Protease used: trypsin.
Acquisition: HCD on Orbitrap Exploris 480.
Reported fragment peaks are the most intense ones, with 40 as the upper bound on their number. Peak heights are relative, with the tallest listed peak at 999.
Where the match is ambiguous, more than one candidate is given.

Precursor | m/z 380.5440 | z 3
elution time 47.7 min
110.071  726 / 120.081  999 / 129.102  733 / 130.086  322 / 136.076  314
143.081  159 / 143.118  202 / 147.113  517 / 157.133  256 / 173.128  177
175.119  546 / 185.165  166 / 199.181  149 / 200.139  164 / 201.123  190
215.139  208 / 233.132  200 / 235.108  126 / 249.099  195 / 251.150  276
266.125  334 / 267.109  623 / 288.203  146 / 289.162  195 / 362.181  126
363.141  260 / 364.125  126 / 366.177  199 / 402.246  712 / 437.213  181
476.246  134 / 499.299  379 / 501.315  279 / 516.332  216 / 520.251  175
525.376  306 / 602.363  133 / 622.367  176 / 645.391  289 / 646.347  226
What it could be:
1. HLDATTVLNR (confidence 99%)
Mods: none | Monoisotopic mass: 1138.6095 Da | Explained intensity: 29% | Cleavages seen: 8 of 9 | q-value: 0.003 | Precursor neutral mass: 1138.610 Da
Peak identities:
immonium H 110.071
y(1) 175.119
b(2) 251.150
y(2) 289.162
b(3) 366.177
y(3) 402.246
b(4) 437.213
y(4) 501.315
b(5)-H2O 520.251
y(5) 602.363